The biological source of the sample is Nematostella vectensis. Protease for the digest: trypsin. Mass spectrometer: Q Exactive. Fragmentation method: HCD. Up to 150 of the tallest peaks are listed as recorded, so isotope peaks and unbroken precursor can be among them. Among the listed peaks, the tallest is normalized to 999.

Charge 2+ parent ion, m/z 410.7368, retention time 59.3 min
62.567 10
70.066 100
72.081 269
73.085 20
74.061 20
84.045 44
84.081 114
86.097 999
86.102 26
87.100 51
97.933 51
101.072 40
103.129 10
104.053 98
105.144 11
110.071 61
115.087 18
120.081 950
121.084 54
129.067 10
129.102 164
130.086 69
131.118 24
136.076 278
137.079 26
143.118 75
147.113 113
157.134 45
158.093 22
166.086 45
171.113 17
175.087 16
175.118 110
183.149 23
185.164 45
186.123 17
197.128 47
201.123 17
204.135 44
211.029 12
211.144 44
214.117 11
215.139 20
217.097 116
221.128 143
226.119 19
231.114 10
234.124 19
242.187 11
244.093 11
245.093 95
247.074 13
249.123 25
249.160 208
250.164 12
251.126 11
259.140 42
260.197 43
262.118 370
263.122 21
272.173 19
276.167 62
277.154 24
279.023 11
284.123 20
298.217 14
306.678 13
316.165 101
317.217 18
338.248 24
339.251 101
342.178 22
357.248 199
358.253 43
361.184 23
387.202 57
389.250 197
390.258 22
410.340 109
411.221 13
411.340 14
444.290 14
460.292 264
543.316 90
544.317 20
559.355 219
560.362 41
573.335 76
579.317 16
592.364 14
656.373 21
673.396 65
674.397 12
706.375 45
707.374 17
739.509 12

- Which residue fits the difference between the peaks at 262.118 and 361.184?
  A residue mass of 99.068, that of valine (V), matches the observed gap of 99.066.

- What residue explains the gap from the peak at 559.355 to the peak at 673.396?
  The two peaks differ by 114.041; this matches asparagine (N), residue mass 114.043.

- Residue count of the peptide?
  Residue count: 7.

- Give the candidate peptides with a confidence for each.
  FNVAITR
Probability: 99%

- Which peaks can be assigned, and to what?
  {"72.081": "immonium V", "73.085": "immonium V M+1", "74.061": "immonium T", "86.097": "immonium L/I", "87.100": "immonium L/I M+1", "120.081": "immonium F", "121.084": "immonium F M+1", "143.118": "internal VA-28", "158.093": "y(1)-17", "171.113": "internal VA", "175.118": "y(1)", "186.123": "internal NV-28", "197.128": "internal IT-18", "214.117": "internal NV", "215.139": "internal IT", "234.124": "a(2)", "245.093": "b(2)-17", "259.140": "y(2)-17", "262.118": "b(2)", "263.122": "b(2) M+1", "276.167": "y(2)", "361.184": "b(3)", "389.250": "y(3)", "460.292": "y(4)", "559.355": "y(5)", "560.362": "y(5) M+1", "656.373": "y(6)-17", "673.396": "y(6)", "674.397": "y(6) M+1"}

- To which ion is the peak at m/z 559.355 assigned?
  At m/z 559.355 the ion is y(5), which denotes the last 5 residues (VAITR), charge 1+.